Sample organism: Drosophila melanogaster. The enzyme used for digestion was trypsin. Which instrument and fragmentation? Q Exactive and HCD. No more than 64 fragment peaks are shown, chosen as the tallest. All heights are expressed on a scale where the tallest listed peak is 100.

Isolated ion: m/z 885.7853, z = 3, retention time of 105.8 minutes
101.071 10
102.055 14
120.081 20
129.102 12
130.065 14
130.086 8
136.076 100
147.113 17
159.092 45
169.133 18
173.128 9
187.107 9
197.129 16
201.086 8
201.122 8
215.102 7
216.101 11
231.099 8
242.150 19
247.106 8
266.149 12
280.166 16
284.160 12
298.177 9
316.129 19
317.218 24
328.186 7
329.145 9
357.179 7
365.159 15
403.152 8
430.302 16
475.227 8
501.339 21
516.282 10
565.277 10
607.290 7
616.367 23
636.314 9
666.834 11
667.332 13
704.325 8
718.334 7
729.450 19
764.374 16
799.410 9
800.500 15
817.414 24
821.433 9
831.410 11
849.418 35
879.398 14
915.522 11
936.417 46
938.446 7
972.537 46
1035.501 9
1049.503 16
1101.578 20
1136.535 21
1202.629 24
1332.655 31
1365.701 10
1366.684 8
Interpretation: WESYLGLLQAEYTEGDALDALGLK [high]
Chemical formula: C121H183N27O40
Backbone bonds with an ion: 13 of 23
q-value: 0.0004
Protein: DNA-directed RNA polymerases I, II, and III subunit RPABC5 (Polr2L, Q9VC49)
Taxon: Drosophila melanogaster
Neutral mass: 2654.334 Da
Matched peaks:
147.113  y1
317.218  y3
430.302  y4
501.339  y5
616.367  y6
729.450  y7
915.522  y9
972.537  y10
1101.578  y11
1202.629  y12
1365.701  y13
316.129  b2
849.418  b7
129.102  y1-18
130.086  y1-17
831.410  b7-18
201.086  int AE
231.099  int TE
242.150  int LQ
329.145  int QAE
357.179  int GDAL
101.071  Q immonium
102.055  E immonium
136.076  Y immonium
159.092  W immonium